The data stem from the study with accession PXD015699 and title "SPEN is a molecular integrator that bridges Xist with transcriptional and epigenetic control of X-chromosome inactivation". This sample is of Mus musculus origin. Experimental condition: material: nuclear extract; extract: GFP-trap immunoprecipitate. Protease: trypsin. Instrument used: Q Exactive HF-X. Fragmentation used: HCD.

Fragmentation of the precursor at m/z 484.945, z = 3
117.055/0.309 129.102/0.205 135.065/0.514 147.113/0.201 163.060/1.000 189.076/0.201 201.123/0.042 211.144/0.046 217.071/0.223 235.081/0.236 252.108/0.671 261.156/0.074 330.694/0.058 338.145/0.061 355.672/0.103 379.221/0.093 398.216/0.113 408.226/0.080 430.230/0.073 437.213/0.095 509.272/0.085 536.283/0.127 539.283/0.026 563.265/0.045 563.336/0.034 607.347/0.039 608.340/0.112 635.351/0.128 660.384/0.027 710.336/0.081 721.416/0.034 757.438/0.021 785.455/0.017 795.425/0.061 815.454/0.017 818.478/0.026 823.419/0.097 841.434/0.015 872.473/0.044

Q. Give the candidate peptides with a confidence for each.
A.
- AEHVVVPIVTFNK [high]

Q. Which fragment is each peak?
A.
129.10: y1-H2O
147.11: y1
261.16: y2
338.15: b3
408.23: y3
437.21: b4
509.27: y4
536.28: b5
608.34: y5
635.35: b6
818.48: y7

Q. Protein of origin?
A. MORC family CW-type zinc finger protein 3 (Morc3, F7BJB9), residues 140 to 152.